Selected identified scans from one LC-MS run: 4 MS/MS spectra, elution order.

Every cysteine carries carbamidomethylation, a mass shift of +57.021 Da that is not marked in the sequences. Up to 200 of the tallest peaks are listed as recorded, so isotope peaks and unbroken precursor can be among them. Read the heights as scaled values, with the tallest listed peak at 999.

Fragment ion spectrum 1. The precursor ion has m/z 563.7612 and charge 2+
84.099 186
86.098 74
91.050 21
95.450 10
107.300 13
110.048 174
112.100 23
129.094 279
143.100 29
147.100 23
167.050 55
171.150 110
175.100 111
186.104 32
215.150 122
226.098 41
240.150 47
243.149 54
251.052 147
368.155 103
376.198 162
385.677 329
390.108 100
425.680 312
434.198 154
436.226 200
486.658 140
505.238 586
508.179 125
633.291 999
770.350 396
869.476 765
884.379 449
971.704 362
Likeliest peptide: LENHQENSR (confidence 99%)
PTMs: none | Formula: C44H71N17O18 | Precursor mass error: -7.5 ppm | Intensity explained: 44% | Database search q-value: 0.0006 | Stretches of unproven order: L1-E2, N7-R9
Fragment matches: 633.291 y5, 505.238 y4, 884.379 y7, 770.350 y6, 385.677 y6^2+, 376.198 y3, 86.098 Imm-L/I

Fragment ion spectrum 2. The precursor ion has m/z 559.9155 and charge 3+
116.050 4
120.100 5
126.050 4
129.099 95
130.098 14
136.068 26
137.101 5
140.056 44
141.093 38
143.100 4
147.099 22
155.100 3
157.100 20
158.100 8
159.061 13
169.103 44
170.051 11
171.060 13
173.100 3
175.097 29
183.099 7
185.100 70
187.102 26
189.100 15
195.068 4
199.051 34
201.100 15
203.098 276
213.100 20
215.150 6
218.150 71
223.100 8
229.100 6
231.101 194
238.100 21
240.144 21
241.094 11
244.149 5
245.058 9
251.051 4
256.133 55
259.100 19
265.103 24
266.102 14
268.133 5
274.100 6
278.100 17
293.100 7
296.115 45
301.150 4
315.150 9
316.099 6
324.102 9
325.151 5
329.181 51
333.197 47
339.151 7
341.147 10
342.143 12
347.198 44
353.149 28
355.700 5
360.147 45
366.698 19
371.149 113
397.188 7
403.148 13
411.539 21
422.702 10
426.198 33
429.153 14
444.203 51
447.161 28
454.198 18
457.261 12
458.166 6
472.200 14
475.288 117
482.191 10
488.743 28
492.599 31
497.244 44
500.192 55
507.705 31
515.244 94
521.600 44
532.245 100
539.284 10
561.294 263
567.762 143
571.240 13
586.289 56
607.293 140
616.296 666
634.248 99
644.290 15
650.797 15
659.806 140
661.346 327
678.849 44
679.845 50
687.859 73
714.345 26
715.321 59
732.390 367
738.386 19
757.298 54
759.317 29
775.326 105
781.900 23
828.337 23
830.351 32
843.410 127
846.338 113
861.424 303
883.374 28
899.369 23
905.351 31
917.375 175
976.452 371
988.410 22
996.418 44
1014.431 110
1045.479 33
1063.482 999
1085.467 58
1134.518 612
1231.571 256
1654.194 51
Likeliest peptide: TEESPASDEAGEKEAK (confidence 99%)
PTMs: none | Formula: C67H108N18O32 | Precursor mass error: -7.8 ppm | Intensity explained: 63% | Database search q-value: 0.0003 | Stretches of unproven order: T1-E2, G11-E12, K13-E14, A15-K16
Fragment matches: 1063.482 y10, 616.296 y12^2+, 1134.518 y11, 976.452 y9, 732.390 y7, 661.346 y6, 861.424 y8, 203.098 a2, 1231.571 y12, 231.101 b2, 567.762 y11^2+, 607.293 y12-H2O^2+, 659.806 y13^2+, 843.410 y8-H2O, 475.288 y4, 532.245 y10^2+, 218.150 y2, 715.321 y14-H2O^2+, 500.192 internal PASDE, 329.181 y3-H2O, 444.203 internal GEKE, 1045.479 y10-H2O, 366.698 y7^2+, 650.797 y13-H2O^2+, 429.153 b4-H2O, 422.702 y8-NH3^2+, 274.100 internal ASD

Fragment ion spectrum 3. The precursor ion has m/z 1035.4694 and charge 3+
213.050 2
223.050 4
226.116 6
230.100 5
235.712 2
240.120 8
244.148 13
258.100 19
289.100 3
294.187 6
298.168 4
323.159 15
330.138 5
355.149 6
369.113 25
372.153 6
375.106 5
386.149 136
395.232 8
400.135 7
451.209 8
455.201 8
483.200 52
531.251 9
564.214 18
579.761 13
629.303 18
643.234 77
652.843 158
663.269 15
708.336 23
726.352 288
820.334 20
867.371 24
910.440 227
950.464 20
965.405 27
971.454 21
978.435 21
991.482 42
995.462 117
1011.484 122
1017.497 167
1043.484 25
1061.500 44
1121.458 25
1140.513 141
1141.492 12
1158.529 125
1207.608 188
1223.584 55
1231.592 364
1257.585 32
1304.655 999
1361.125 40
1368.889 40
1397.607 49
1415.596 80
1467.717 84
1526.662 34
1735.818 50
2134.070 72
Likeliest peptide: CPQPCPPQQCQQKYPPVTPSPPCQPK (confidence 90%)
PTMs: only the fixed ones | Formula: C133H206N38O40S4 | Precursor mass error: -8.8 ppm | Intensity explained: 66% | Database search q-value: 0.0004 | Stretches of unproven order: C1-Q3, P6-Q8, Q9-K13, P16-V17, P19-S20, P22-K26
Fragment matches: 1304.655 y12, 1231.592 y21^2+, 726.352 y6, 910.440 y8, 1207.608 y11, 652.843 y12^2+, 386.149 b3, 1011.484 y9, 1467.717 y13, 643.234 b5, 483.200 b4, 1061.500 y18-H2O^2+, 965.405 b8, 629.303 y5, 226.116 internal PQ

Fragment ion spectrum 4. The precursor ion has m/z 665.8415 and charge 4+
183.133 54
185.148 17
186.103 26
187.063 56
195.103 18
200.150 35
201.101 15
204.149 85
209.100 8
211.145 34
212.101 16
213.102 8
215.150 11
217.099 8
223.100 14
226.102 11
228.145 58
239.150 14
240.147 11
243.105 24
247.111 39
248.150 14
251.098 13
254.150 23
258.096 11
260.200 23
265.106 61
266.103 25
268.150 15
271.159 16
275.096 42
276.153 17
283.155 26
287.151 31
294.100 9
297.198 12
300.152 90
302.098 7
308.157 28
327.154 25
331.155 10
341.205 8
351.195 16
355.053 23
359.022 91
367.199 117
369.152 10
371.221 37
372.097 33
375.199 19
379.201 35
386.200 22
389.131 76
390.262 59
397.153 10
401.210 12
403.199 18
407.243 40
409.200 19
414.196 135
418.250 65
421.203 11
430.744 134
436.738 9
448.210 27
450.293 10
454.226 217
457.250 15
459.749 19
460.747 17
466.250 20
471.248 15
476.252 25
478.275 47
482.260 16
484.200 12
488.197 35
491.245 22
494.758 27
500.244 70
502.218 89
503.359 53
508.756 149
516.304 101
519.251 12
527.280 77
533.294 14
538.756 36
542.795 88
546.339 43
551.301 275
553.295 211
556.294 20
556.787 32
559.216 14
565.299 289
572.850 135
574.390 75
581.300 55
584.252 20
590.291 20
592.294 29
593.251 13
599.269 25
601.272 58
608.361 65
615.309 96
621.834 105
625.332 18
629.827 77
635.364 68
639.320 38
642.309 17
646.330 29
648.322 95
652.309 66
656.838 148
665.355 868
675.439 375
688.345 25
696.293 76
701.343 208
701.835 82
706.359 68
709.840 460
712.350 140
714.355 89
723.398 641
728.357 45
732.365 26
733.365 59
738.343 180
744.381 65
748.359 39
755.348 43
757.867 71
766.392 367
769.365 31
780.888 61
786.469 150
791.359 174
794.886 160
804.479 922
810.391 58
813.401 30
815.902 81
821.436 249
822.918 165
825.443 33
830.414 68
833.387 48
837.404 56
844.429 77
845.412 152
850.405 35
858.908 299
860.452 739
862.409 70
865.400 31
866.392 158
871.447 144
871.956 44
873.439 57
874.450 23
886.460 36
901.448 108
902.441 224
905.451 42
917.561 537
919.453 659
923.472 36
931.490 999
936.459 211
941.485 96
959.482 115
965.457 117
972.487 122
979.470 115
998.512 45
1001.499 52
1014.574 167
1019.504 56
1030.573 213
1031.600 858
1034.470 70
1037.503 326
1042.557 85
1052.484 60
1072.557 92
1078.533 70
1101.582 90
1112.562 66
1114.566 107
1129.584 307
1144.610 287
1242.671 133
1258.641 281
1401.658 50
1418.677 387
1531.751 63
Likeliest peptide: KAAFKGDSGGPLLCNNVAHGIVSYGK (confidence 99%)
PTMs: only the fixed ones | Formula: C117H186N34O35S | Precursor mass error: -6.4 ppm | Intensity explained: 42% | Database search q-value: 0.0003 | Stretches of unproven order: K1-F4, G6-D7, S8-G10, G20-I21, Y24-K26
Fragment matches: 931.490 y9, 860.452 y8, 919.453 b10, 723.398 y7, 709.840 y13^2+, 1418.677 y13, 766.392 y14^2+, 1129.584 b12, 565.299 b12^2+, 1144.610 y11, 1258.641 y12, 902.441 b10-NH3, 454.226 y4, 1030.573 y10, 553.295 y5, 701.343 b7-NH3, 822.918 y15^2+, 845.412 b9-NH3, 508.756 b11^2+, 871.447 y16^2+, 1242.671 b13, 367.199 y3, 901.448 b10-H2O, 621.834 b13^2+, 648.322 y19^3+, 815.902 b16^2+, 629.827 y12^2+, 844.429 b9-H2O, 757.867 y14-NH3^2+, 500.244 b11-NH3^2+, 706.359 y7-NH3, 1112.562 b12-NH3, 1531.751 y14, 581.300 y16^3+, 1401.658 y13-NH3, 998.512 b11-H2O, 871.956 y16^2+ M+1, 546.339 b5, 748.359 y22^3+, 556.787 b12-NH3^2+, 254.150 b3-NH3, 556.294 b12-H2O^2+, 466.250 y9^2+, 212.101 internal GGP, 457.250 y9-H2O^2+, 251.098 internal SY, 401.210 b4-NH3, 209.100 internal AH

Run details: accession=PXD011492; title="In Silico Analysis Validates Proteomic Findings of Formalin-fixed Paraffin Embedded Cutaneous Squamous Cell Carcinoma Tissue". Sample: Homo sapiens. The sample: material: skin tissue, formalin-fixed paraffin-embedded, laser-capture microdissected; clinical group: cutaneous squamous cell carcinoma tumor. The digestion used trypsin. The instrument used was LTQ Orbitrap.